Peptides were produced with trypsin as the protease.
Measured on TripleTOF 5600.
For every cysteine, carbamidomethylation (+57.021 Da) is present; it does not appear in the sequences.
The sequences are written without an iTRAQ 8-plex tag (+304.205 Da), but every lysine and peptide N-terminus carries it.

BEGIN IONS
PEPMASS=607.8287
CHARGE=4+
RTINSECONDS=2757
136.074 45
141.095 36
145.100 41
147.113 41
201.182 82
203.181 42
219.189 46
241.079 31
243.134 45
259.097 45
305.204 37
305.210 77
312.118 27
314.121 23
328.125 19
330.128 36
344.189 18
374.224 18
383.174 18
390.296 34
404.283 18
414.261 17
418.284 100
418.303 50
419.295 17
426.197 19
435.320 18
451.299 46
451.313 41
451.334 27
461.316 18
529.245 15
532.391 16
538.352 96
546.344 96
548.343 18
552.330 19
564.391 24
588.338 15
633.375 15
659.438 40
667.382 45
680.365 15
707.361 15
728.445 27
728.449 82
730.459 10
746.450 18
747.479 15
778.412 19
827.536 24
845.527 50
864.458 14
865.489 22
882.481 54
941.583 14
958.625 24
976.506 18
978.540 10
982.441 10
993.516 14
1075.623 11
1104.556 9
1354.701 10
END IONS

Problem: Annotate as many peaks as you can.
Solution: whole tag at 305.210; int. EEA-H2O at 312.118; int. EEA at 330.128; a1 at 390.296; b1 at 418.303; y1 at 451.313; y2 at 538.352; b3 at 659.438; y3 at 667.382; b4-H2O at 728.449; y4-NH3 at 778.412; b5-H2O at 827.536; b5 at 845.527; y5-H2O at 864.458; y5 at 882.481; b6-NH3 at 941.583; b6 at 958.625; y6-NH3 at 993.516

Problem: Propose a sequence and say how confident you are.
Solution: LQLSVLEEAMQSQESK
Chance of being right: 99%

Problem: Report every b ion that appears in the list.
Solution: b1, b3, b5 and b6.

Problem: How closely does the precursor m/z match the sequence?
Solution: -11.7 ppm, based on a calculated m/z of 607.8358.

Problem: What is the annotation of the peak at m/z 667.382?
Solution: m/z: 667.382 | Ion: y3 | Description: the last 3 residues (ESK), charge 1+